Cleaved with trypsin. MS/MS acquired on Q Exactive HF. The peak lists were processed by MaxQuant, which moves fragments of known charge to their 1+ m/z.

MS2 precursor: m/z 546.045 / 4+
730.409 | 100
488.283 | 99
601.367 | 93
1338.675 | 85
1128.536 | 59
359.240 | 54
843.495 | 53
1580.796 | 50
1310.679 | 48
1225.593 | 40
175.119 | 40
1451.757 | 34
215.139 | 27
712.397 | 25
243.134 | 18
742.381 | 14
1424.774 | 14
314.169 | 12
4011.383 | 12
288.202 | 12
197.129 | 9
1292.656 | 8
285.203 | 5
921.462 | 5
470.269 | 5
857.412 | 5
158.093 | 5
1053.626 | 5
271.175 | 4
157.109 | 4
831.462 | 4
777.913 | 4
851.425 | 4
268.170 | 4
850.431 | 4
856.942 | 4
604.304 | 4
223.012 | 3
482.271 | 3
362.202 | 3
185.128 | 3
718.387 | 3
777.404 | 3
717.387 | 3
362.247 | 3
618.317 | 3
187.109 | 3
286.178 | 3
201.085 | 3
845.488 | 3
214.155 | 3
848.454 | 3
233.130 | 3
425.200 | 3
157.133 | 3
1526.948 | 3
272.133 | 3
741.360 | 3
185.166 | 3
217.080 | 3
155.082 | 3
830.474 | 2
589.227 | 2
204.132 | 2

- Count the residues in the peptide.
  19 residues long.

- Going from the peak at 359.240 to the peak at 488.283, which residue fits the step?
  The interval measures 129.043 and matches glutamate (E), residue mass 129.043.

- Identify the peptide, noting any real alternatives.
  RKPSSADDRDPILELEAIR
Match confidence: secure, 99%

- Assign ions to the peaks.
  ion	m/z
y1-H2O	157.11
internal AI-CO	157.13
y1-NH3	158.09
y1	175.12
internal AI	185.13
internal EA	201.09
internal LE-CO	215.14
internal LE	243.13
y2-NH3	271.18
internal DR	272.13
b2	285.20
y2	288.20
internal LEA	314.17
y3	359.24
y4-H2O	470.27
internal RDPI	482.27
y4	488.28
y5	601.37
y6-H2O	712.40
y6	730.41
b7	742.38
y13^2	777.91
y7	843.50
y15^2	856.94
b8	857.41
y9	1053.63
b10	1128.54
b11	1225.59
a12	1310.68
b12	1338.68
b13	1451.76
b14	1580.80